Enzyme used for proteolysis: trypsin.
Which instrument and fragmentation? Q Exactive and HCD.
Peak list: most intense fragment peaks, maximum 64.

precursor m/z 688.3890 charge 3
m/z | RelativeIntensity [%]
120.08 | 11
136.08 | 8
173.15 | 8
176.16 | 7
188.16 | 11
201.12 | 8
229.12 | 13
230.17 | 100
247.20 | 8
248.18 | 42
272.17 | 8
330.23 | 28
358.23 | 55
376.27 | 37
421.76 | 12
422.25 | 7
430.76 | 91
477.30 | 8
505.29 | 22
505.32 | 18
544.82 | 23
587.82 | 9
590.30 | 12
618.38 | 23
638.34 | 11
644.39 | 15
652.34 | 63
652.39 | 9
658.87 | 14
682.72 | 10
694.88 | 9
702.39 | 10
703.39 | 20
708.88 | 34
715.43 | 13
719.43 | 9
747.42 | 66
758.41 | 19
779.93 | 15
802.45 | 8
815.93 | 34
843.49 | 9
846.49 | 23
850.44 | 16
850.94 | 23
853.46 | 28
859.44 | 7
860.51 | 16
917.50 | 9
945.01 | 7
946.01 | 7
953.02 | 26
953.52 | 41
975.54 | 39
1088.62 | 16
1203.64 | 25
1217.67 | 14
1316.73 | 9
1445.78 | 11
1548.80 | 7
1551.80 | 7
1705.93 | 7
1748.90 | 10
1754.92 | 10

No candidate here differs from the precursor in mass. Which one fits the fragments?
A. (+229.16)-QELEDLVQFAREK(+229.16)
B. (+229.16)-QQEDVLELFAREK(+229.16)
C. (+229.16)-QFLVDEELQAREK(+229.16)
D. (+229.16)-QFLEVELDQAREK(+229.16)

The answer is D, (+229.16)-QFLEVELDQAREK(+229.16).

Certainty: confident
Fragment assignments: 230.17 cleaved tag, 430.76 y5^2, 747.42 b4, 358.23 b1, 975.54 b6, 376.27 y1, 853.46 y12^2, 330.23 a1, 1203.64 b8, 846.49 b5, 544.82 y7^2, 618.38 b3, 505.29 b2, 505.32 y2, 860.51 y5, 1088.62 b7, 644.39 y3-17, 658.87 y9^2, 1217.67 y8, 715.43 y4-17, 229.12 internal EV, 421.76 y5-18^2, 1445.78 y10, 120.08 imm. F, 682.72 precursor-17^3, 1316.73 y9, 843.49 y5-17, 719.43 a4, 477.30 a2, 201.12 internal EV-28, 422.25 y5-17^2, 1705.93 y12